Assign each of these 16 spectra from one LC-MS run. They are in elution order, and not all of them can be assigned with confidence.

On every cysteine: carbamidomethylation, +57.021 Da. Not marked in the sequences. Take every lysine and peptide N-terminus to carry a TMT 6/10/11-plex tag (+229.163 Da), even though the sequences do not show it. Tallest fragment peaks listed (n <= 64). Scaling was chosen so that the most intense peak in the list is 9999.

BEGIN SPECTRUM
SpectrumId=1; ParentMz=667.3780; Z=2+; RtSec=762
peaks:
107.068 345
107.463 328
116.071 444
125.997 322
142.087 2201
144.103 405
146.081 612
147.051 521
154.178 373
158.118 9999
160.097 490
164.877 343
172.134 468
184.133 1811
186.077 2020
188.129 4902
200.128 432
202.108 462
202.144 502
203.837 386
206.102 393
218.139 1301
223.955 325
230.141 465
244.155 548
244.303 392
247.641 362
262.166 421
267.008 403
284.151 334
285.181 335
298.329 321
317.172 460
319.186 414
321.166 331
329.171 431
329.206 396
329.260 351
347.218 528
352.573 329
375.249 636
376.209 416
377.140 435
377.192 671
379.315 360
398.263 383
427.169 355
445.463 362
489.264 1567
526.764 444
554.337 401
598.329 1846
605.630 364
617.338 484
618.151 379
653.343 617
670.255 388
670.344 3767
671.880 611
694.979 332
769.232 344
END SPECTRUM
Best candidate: not identified

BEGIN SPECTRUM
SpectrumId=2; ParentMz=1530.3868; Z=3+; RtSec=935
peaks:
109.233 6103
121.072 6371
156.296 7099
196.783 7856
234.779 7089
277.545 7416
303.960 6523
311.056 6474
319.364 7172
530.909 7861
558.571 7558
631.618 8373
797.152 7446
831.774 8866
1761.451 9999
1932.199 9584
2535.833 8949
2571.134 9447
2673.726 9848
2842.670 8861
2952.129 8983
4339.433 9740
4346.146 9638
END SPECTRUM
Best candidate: not identified

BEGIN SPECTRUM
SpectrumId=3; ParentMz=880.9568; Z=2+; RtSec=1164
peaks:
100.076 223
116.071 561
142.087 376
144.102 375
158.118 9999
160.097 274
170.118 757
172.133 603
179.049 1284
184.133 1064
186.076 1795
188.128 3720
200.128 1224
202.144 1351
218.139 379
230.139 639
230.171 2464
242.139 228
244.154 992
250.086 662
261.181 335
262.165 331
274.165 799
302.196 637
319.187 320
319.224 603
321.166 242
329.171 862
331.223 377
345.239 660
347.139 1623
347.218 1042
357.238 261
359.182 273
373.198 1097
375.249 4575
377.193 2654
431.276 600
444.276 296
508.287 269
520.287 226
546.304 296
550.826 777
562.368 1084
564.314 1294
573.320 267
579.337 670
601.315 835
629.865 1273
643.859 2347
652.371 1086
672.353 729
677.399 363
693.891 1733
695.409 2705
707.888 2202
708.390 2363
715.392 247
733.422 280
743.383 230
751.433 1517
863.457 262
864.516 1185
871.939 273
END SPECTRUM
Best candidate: GGQEAAKGEQPAC (secure)
Mods: only the fixed ones
Organism: Mus musculus
Order not shown by the fragments: G1-E4
Peak identities:
230.171 → cleaved tag
708.390 → b10^2 isotope
643.859 → b9^2
707.888 → b10^2
347.139 → y3
179.049 → y1
601.315 → b4
550.826 → b7^2
672.353 → b5
579.337 → b8^2
250.086 → y2
444.276 → a3
573.320 → a4
715.392 → a6
743.383 → b6

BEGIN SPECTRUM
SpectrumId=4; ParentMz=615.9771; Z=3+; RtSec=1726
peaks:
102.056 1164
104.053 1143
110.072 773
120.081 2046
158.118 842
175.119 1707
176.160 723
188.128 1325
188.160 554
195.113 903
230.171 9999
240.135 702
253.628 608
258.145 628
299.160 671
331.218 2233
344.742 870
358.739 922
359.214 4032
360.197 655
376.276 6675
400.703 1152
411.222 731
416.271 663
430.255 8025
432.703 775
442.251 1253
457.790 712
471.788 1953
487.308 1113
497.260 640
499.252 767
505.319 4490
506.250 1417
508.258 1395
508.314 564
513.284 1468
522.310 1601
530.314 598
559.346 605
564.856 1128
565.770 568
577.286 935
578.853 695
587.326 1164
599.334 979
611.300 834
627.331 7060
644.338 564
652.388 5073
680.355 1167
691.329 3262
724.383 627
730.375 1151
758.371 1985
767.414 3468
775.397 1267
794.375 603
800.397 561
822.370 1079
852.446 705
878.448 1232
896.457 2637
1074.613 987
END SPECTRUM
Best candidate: unknown

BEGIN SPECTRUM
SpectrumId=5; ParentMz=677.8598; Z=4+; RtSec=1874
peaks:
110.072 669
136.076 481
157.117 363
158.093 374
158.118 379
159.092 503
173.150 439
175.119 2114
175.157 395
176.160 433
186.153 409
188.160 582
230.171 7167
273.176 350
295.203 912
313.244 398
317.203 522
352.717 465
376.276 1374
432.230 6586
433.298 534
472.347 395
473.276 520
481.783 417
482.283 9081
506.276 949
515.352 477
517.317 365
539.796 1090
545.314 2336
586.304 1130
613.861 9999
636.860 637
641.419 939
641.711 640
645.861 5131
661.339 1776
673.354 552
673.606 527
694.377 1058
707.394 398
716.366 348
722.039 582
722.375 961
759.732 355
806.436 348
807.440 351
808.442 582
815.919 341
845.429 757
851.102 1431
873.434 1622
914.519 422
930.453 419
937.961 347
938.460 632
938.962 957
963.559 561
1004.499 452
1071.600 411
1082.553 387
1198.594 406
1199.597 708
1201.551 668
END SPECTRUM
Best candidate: SDLPGSEKDNEDGSTWKR (probable)
Mods: only the fixed ones
Organism: Mus musculus
Order not shown by the fragments: P4-K8, N10-E11, G13-K17
Peak identities:
482.283 → y6^2
230.171 → cleaved tag
432.230 → b2
545.314 → b3
175.119 → y1
661.339 → y9^2
873.434 → b12^2
539.796 → y7^2
694.377 → b9^2
722.375 → y15^3 isotope
636.860 → b8^2
722.039 → y15^3
963.559 → y6
673.354 → p-18^4
673.606 → p-17^4
317.203 → b1
473.276 → y6-18^2
159.092 → imm. W
515.352 → y2-17
1082.553 → y15^2
158.093 → y1-17
517.317 → a3
759.732 → y16^3
815.919 → b11^2

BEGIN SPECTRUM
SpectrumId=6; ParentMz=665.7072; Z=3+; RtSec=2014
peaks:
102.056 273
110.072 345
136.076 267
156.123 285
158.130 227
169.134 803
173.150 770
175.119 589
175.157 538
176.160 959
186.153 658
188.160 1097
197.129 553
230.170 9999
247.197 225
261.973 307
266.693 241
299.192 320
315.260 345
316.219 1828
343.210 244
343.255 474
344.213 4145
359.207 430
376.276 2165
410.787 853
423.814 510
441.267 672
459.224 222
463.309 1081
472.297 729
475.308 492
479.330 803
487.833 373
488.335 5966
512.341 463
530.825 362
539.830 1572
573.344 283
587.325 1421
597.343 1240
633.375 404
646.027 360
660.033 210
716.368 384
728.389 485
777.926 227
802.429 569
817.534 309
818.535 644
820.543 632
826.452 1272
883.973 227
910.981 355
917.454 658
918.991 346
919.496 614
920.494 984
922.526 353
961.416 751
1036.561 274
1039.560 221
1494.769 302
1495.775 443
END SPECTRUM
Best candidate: NPVFDDEEKSK (secure)
Mods: only the fixed ones
Organism: Mus musculus
Order not shown by the fragments: F4-D5
Peak identities:
230.170 → cleaved tag
344.213 → b1
376.276 → y1
316.219 → a1
539.830 → y5^2
826.452 → y10^2
597.343 → y6^2
463.309 → y2
410.787 → y3^2
441.267 → b2
917.454 → b6
802.429 → b5
475.308 → y4^2
728.389 → y8^2
512.341 → a3
530.825 → y5-18^2
102.056 → imm. E
777.926 → y9^2
459.224 → internal PVFD
660.033 → p-17^3

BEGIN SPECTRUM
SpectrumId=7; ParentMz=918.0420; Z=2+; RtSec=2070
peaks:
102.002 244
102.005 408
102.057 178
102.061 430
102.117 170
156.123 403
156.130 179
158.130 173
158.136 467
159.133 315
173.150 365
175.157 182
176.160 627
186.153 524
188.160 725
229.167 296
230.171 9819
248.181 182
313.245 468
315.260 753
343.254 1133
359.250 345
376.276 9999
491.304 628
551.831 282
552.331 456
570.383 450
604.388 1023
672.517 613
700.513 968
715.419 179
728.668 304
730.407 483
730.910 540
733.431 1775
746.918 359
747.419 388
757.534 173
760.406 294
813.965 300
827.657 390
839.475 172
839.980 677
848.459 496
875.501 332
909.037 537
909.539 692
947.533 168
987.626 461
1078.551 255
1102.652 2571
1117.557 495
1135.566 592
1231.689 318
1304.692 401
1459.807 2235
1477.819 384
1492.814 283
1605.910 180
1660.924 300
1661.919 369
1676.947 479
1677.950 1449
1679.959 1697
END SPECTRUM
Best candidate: LKGTEDELDK (secure)
Mods: only the fixed ones
Order not shown by the fragments: T4-E5
Peak identities:
376.276 → y1
230.171 → cleaved tag
1102.652 → b6
1459.807 → b9
733.431 → y4
343.254 → b1
604.388 → y3
700.513 → b2
315.260 → a1
909.539 → p-18^2 isotope
491.304 → y2
672.517 → a2
1135.566 → y8
730.910 → b9^2 isotope
909.037 → p-18^2
848.459 → y5
1117.557 → y8-18
730.407 → b9^2
987.626 → b5
747.419 → y9^2 isotope
746.918 → y9^2
359.250 → y1-17
1231.689 → b7
551.831 → b6^2
1078.551 → y7
715.419 → y4-18
757.534 → b3

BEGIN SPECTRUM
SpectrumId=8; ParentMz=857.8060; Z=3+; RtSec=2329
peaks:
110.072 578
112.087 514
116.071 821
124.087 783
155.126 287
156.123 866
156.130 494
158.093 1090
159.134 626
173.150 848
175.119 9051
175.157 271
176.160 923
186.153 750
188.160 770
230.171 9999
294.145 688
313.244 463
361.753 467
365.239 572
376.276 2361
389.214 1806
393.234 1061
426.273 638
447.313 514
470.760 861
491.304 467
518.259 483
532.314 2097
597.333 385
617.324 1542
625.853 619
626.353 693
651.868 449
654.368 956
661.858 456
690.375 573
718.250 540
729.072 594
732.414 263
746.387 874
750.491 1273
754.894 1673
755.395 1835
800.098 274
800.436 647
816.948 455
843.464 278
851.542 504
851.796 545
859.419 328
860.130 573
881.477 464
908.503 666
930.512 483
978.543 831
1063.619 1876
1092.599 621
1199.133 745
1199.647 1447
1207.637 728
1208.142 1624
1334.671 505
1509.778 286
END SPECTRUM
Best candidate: YKTPDEEFKEVEVDR (secure)
Mods: only the fixed ones
Organism: Mus musculus
Order not shown by the fragments: P4-D5, F8-E10, V13-D14
Peak identities:
230.171 → cleaved tag
175.119 → y1
532.314 → b5^2
1063.619 → b5
755.395 → y10^2 isotope
389.214 → y3
754.894 → y10^2
617.324 → y5
750.491 → b2
158.093 → y1-17
393.234 → b1
746.387 → y10-17^2
1199.133 → b14^2
626.353 → y8^2 isotope
426.273 → b3^2
625.853 → y8^2
690.375 → y9^2
365.239 → a1
851.796 → p-18^3
112.087 → imm. R-17
851.542 → b3
518.259 → y4

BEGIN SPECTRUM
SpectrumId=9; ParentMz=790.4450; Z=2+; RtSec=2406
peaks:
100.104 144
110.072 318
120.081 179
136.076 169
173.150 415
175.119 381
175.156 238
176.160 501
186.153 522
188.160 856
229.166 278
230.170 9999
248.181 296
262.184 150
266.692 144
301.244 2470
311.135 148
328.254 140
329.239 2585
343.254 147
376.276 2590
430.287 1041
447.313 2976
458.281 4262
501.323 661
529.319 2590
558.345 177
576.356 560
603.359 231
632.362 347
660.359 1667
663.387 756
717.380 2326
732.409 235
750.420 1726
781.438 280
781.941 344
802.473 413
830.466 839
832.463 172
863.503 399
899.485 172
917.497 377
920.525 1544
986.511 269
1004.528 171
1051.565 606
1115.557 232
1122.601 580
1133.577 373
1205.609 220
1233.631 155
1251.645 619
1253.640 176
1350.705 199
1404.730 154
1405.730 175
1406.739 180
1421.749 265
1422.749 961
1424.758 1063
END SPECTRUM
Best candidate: VEAMGISSEAK (secure)
Mods: only the fixed ones
Organism: Mus musculus
Order not shown by the fragments: none
Peak identities:
230.170 → cleaved tag
458.281 → b2
447.313 → y2
376.276 → y1
529.319 → b3
329.239 → b1
301.244 → a1
717.380 → b5
750.420 → y5
660.359 → b4
920.525 → y7
430.287 → a2
830.466 → b6
663.387 → y4
501.323 → a3
1251.645 → y10
1051.565 → y8
1122.601 → y9
576.356 → y3
802.473 → a6
863.503 → y6
917.497 → b7
1133.577 → b9
632.362 → a4
781.941 → p-18^2 isotope
781.438 → p-18^2
986.511 → b8-18
732.409 → y5-18
1115.557 → b9-18
558.345 → y3-18
899.485 → b7-18
1004.528 → b8
1233.631 → y10-18

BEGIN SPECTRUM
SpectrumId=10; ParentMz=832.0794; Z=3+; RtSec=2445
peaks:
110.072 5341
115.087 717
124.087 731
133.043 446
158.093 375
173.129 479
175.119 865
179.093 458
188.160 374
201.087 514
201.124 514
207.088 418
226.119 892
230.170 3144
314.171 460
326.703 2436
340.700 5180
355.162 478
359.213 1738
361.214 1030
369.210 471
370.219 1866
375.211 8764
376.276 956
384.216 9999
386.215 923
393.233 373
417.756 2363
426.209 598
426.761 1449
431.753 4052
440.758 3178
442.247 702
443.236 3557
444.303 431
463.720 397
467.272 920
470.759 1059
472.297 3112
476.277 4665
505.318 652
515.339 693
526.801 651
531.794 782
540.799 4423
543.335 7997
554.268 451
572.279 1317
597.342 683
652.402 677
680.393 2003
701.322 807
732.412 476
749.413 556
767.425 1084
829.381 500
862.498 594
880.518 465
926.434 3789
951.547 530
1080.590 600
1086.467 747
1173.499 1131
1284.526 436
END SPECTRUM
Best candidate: ELAHSLAELQSCPQEEGPGGR (secure)
Mods: only the fixed ones
Organism: Mus musculus
Order not shown by the fragments: P18-G20
Peak identities:
384.216 → b5^2
375.211 → b5-18^2
543.335 → b3
110.072 → imm. H
340.700 → b4^2
476.277 → b7^2
540.799 → b8^2
431.753 → b6-18^2
926.434 → y9
443.236 → y5
440.758 → b6^2
230.170 → cleaved tag
472.297 → b2
680.393 → b4
359.213 → b1
572.279 → y6
1173.499 → y11
767.425 → b5
386.215 → y4
467.272 → b7-18^2
226.119 → internal PQ
175.119 → y1
701.322 → y7
531.794 → b8-18^2
1086.467 → y10
515.339 → a3
597.342 → b9^2
652.402 → a4
1080.590 → b8
426.209 → y5-17
862.498 → b6-18
749.413 → b5-18
951.547 → b7
201.087 → internal AE
201.124 → internal SL
829.381 → y8
173.129 → internal SL-28
355.162 → internal PQE
880.518 → b6
314.171 → internal LAE
554.268 → y6-18
133.043 → imm. C(cam)
1284.526 → y12-17
444.303 → a2
463.720 → y9^2
158.093 → y1-17

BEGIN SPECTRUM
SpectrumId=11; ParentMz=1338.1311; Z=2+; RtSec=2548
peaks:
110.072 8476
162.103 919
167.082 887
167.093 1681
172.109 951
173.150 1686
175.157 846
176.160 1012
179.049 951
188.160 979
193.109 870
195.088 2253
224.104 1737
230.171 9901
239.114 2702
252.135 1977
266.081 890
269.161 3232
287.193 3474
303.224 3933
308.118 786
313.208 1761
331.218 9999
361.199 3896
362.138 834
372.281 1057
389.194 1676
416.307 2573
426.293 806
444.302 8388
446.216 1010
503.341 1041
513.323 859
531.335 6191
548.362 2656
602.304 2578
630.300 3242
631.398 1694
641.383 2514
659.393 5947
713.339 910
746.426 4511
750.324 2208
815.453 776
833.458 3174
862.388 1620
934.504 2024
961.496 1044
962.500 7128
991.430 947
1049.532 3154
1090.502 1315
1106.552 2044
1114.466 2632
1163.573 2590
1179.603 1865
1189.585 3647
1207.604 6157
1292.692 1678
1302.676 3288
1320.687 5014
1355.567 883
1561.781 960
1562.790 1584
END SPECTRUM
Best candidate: TLSQSSESGTLPSGPPGHTMEVSC (secure)
Mods: only the fixed ones
Organism: Mus musculus
Order not shown by the fragments: P12-G14, P15-V22
Peak identities:
331.218 → b1
230.171 → cleaved tag
110.072 → imm. H
444.302 → b2
962.500 → b7
531.335 → b3
1207.604 → b10
659.393 → b4
1320.687 → b11
746.426 → b5
303.224 → a1
1189.585 → b10-18
1302.676 → b11-18
833.458 → b6
1049.532 → b8
239.114 → internal HT
1114.466 → y10
416.307 → a2
641.383 → b4-18
195.088 → internal GH
1106.552 → b9
934.504 → a7
252.135 → internal GPP
1179.603 → a10
631.398 → a4
167.093 → internal GH-28
1292.692 → a11
389.194 → internal PPGH
1562.790 → b14 isotope
503.341 → a3
1561.781 → b14
179.049 → y1
266.081 → y2
1355.567 → y13
513.323 → b3-18
362.138 → internal TME
426.293 → b2-18
815.453 → b6-18

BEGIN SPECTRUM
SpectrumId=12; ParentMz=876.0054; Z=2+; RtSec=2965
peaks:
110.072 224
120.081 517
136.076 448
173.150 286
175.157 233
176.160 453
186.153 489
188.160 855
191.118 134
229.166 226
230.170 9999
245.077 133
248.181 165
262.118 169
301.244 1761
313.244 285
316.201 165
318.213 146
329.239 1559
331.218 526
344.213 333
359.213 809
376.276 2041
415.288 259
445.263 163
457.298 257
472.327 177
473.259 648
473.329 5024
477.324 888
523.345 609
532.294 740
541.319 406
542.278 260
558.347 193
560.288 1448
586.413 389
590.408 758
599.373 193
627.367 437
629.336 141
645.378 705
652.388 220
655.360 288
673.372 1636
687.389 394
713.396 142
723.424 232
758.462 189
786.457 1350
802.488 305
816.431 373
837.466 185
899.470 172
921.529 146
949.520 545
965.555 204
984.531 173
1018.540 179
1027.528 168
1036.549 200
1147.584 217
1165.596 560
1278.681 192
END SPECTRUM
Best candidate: ENSLLYSEIPK (secure)
Mods: only the fixed ones
Organism: Mus musculus
Order not shown by the fragments: none
Peak identities:
230.170 → cleaved tag
473.329 → y2
376.276 → y1
673.372 → b4
560.288 → b3
786.457 → b5
359.213 → b1
532.294 → a3
645.378 → a4
473.259 → b2
1165.596 → b8
949.520 → b6
331.218 → a1
136.076 → imm. Y
586.413 → y3
802.488 → y5
655.360 → b4-18
542.278 → b3-18
1147.584 → b8-18
965.555 → y6
1036.549 → b7
1278.681 → b9
758.462 → a5
1018.540 → b7-18
445.263 → a2
921.529 → a6
Apparently also in the isolation window: VPDGKPENEFAFNAEFK, 3+, precursor 876.14. Ions: y2 523.345, b3 541.319, y3 652.388, y4 723.424, y5 837.466, y6 984.531

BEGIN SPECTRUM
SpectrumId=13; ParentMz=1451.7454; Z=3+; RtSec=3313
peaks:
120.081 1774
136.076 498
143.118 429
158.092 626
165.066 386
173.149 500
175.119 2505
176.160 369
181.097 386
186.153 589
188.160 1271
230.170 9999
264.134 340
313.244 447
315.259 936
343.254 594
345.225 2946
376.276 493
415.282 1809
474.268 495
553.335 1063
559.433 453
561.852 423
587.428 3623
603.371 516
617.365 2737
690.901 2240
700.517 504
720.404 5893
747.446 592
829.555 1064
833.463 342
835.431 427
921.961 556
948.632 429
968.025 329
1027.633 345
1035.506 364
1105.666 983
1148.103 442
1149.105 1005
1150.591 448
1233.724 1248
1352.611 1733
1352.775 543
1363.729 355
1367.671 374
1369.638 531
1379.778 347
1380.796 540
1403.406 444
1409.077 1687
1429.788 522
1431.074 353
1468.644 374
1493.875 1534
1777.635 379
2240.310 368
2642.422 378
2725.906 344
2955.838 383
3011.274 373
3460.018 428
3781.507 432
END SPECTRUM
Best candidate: KIEFEQFLPM(+15.99)M(+15.99)QAISNNKDQGGYEDFVEGLR (probable)
Mods: oxidation on M10 and oxidation on M11
Organism: Mus musculus
Order not shown by the fragments: F4-E5, P9-S15, N16-D19, Q20-E24, F26-V27, G29-L30
Peak identities:
230.170 → cleaved tag
720.404 → y6
587.428 → b1
345.225 → y3
617.365 → b6^2
175.119 → y1
690.901 → b7^2
415.282 → b3^2
120.081 → imm. F
1352.611 → y12-17
1493.875 → b8
1233.724 → b6
829.555 → b3
553.335 → b5^2
1105.666 → b5
158.092 → y1-17
747.446 → b8^2
1380.796 → b7
1369.638 → y12
700.517 → b2
136.076 → imm. Y
474.268 → y4
559.433 → a1
835.431 → y7
1035.506 → y16^2

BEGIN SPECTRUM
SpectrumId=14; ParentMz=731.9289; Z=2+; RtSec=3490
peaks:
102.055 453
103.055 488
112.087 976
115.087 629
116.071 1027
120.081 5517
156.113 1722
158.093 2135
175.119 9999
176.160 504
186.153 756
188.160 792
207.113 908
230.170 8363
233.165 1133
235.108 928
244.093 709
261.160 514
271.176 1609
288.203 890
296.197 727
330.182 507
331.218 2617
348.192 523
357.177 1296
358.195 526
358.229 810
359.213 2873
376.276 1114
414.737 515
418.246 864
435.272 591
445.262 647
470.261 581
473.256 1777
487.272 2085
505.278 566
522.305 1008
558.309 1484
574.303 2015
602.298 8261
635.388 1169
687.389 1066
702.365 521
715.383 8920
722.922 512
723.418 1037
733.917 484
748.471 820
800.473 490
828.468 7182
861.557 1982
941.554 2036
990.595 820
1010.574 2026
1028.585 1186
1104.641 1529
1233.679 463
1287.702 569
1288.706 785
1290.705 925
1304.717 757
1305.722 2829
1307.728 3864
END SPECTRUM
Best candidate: ENELIISFLR (secure)
Mods: only the fixed ones
Organism: Mus musculus
Order not shown by the fragments: none
Peak identities:
175.119 → y1
715.383 → b4
230.170 → cleaved tag
602.298 → b3
828.468 → b5
120.081 → imm. F
359.213 → b1
331.218 → a1
158.093 → y1-17
941.554 → b6
1010.574 → b7-18
574.303 → a3
861.557 → y7
473.256 → b2
271.176 → y2-17
1104.641 → y9
357.177 → internal NEL
1028.585 → b7
635.388 → y5
233.165 → internal FL-28
687.389 → a4
723.418 → p-17^2
522.305 → y4
112.087 → imm. R-17
235.108 → internal SF
207.113 → internal SF-28
288.203 → y2
418.246 → y3-17
748.471 → y6
990.595 → y8
244.093 → internal NE
445.262 → a2
435.272 → y3
470.261 → internal NELI
505.278 → y4-17
348.192 → internal ISF
261.160 → internal FL
722.922 → p-18^2
330.182 → internal ISF-18
800.473 → a5
102.055 → imm. E

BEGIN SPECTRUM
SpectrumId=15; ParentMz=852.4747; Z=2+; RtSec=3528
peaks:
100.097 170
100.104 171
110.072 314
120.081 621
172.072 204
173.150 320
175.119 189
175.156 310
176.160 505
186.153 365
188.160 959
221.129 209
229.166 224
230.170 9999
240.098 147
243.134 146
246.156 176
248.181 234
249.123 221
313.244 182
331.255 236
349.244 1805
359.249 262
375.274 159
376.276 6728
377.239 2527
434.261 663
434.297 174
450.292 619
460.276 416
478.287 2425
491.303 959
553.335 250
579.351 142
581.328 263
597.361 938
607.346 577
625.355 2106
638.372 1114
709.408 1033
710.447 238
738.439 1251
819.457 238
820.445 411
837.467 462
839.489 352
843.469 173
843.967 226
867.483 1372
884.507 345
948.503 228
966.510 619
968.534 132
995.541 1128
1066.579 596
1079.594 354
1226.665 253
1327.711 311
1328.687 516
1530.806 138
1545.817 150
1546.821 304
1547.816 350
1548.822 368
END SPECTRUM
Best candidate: FTFLEQAFDK (secure)
Mods: only the fixed ones
Organism: Mus musculus
Order not shown by the fragments: none
Peak identities:
230.170 → cleaved tag
376.276 → y1
377.239 → b1
478.287 → b2
625.355 → b3
349.244 → a1
867.483 → b5
738.439 → b4
995.541 → b6
638.372 → y3
709.408 → y4
491.303 → y2
597.361 → a3
120.081 → imm. F
966.510 → y6
450.292 → a2
1066.579 → b7
607.346 → b3-18
837.467 → y5
460.276 → b2-18
820.445 → y5-17
1079.594 → y7
839.489 → a5
1327.711 → y9
359.249 → y1-17
1226.665 → y8
710.447 → a4
819.457 → y5-18
948.503 → y6-18
843.967 → p-17^2
249.123 → internal TF
221.129 → internal TF-28
843.469 → p-18^2
243.134 → internal LE

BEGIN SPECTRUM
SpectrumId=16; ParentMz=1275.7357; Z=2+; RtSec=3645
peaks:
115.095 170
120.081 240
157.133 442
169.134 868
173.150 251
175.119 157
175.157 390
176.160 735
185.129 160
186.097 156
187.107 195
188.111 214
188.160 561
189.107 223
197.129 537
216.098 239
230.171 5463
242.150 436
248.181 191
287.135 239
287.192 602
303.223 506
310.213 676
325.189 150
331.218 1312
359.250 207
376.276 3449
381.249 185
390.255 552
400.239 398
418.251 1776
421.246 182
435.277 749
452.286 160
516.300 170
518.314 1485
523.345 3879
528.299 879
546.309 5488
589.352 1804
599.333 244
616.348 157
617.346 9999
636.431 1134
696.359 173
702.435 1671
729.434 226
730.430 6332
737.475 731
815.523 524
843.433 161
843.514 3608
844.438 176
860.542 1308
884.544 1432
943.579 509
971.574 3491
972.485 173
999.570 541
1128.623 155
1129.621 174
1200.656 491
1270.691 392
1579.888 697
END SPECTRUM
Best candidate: TSQAILQPVLAAEDFTIFK (secure)
Mods: only the fixed ones
Organism: Mus musculus
Order not shown by the fragments: P8-L10
Peak identities:
617.346 → b4
730.430 → b5
546.309 → b3
230.171 → cleaved tag
523.345 → y2
843.514 → b6
971.574 → b7
376.276 → y1
589.352 → a4
418.251 → b2
702.435 → a5
518.314 → a3
884.544 → y5
331.218 → b1
636.431 → y3
528.299 → b3-18
169.134 → internal PV-28
737.475 → y4
1579.888 → y12
310.213 → internal PVL
390.255 → a2
999.570 → y6
197.129 → internal PV
815.523 → a6
943.579 → a7
303.223 → a1
157.133 → internal AI-28
242.150 → internal LQ
400.239 → b2-18
1270.691 → y9
599.333 → b4-18
120.081 → imm. F
216.098 → internal SQ
287.135 → internal SQA
359.250 → y1-17
381.249 → internal PVLA
1129.621 → y7 isotope
185.129 → internal AI
452.286 → internal ILQP
1128.623 → y7
325.189 → internal QPV

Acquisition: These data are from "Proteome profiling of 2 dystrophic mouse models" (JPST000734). Material from Mus musculus was analysed. Proteolysis was carried out with trypsin. The measurements used Q Exactive as the mass spectrometer and HCD for fragmentation.